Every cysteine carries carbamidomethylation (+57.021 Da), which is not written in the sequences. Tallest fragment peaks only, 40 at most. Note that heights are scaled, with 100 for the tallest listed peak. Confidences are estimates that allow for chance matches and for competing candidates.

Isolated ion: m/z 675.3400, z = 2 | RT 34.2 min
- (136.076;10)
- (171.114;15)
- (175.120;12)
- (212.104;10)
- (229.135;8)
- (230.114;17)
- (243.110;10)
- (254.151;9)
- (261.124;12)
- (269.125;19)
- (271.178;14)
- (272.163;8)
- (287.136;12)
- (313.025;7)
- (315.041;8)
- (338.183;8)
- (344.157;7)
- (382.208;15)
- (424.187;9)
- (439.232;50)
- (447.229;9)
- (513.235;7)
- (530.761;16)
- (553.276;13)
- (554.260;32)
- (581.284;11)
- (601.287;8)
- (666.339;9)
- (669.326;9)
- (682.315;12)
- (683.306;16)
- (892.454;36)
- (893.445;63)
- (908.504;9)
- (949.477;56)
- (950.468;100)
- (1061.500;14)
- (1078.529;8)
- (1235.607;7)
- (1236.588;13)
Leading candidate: IGTQGPLEN[Deamidated]TYR
Certainty: confident, 99%
Formula: C58H92N16O21
Monoisotopic mass: 1348.6623 Da
Precursor error: +2.3 ppm
Explained intensity: 68%
Bond coverage: 10 of 11
Protein match: Tyrosine-protein phosphatase non-receptor type 9 (PTPN9, P43378)
Species: Homo sapiens
Measured neutral mass: 1348.665 Da
Order not fixed by the main ion series: P6-L7
Peak labels: 136.076 = Y immonium | 171.114 = b2 | 175.120 = y1 | 212.104 = internal TQ-H2O | 230.114 = internal TQ | 254.151 = b3-H2O | 269.125 = internal GTQ-H2O | 272.163 = b3 | 287.136 = internal GTQ | 338.183 = y2 | 344.157 = internal GTQG | 382.208 = b4-H2O | 439.232 = y3 | 447.229 = y7^2+ | 530.761 = y9-H2O^2+ | 554.260 = y4 | 581.284 = y10-H2O^2+ | 666.339 = prec-H2O^2+ | 683.306 = y5 | 893.445 = y7 | 950.468 = y8 | 1061.500 = y9-NH3 | 1078.529 = y9 | 1236.588 = y11

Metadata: Sample from Homo sapiens. These are HCD spectra.